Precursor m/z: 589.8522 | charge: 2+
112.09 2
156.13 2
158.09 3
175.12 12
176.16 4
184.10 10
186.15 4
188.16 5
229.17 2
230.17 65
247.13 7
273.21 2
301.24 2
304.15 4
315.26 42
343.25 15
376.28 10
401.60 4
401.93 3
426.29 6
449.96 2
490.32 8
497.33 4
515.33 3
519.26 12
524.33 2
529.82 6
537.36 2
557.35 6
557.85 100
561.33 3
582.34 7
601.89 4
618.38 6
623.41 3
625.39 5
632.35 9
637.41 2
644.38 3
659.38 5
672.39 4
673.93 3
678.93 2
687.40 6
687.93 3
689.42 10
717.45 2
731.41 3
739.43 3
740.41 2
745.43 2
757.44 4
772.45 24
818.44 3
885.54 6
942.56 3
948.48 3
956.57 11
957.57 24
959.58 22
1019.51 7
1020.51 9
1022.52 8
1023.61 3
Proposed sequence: [+229.1629]-LMSGANK[+229.1629] [99%]
Formula: C45[13C]8H93N11[15N]2O14S; Monoisotopic mass: 1177.6895 Da; Error: +0.3 ppm; Matched intensity: 28%; Backbone bonds with an ion: 4 of 6; Order not fixed by the main ion series: M2-S3, G4-A5
Annotation: 230.17 = intact tag | 315.26 = a1 | 343.25 = b1 | 376.28 = y1 | 490.32 = y2 | 561.33 = b3 | 618.38 = y4 | 687.40 = y5-H2O | 818.44 = y6-H2O

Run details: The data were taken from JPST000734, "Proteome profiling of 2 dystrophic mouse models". Sample species: Mus musculus. Experimental condition: strain: C57BL/6 background; material: tibialis anterior muscle; health: mixed: healthy and Duchenne muscular dystrophy models; time: 16 weeks of age; multiplexed genotypes: wild type, mdx, mdx52 (3 mice each). Cleavage enzyme: trypsin. Setup: Q Exactive, HCD.